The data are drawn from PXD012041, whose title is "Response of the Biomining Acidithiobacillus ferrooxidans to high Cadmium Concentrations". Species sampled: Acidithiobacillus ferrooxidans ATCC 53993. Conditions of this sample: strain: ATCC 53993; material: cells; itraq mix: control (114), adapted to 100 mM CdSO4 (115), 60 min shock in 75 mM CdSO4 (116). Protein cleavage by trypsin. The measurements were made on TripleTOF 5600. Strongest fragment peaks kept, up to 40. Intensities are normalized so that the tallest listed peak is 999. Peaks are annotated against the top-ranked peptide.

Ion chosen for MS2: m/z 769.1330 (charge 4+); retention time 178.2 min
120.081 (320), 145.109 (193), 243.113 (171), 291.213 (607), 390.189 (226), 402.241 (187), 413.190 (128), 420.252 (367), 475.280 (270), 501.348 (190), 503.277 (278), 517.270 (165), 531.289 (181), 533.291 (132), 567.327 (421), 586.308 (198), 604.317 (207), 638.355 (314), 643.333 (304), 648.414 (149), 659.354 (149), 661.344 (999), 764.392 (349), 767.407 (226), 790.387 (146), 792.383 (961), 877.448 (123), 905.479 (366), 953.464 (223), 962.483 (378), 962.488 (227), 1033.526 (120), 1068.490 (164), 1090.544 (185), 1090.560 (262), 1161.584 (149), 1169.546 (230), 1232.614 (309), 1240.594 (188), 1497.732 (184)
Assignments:
120.081: immonium F
145.109: intact tag
291.213: y1
390.189: b3
402.241: y2-18
420.252: y2
475.280: a4
503.277: b4
567.327: y3
586.308: b5-18
604.317: b5
638.355: y4
643.333: b6-18
661.344: b6
764.392: a7
767.407: y5
792.383: b7
905.479: b8
953.464: y7
962.488: b9
1033.526: b10
1068.490: y8
1090.544: b11
1161.584: b12
1169.546: y9
1232.614: b13
1240.594: y10
Peptide matches:
* (+144.10)-MGGLTGMLGAGAAFLGGQVATDGEEAFEK(+144.10) - 99%
Mods: an iTRAQ 4-plex tag on the N-terminus and an iTRAQ 4-plex tag on K29; Molecular formula: C128[13C]6H213N33[15N]2O43S2; Theoretical neutral mass: 3072.5140 Da; Precursor mass error: -3.6 ppm; Intensity explained: 78%; Bond coverage: 20 of 28; Protein match: Uncharacterized protein (DN052_13760, A0A2W1KD03); Residues the ladder does not order: M1-G3, F14-V19, G23-E24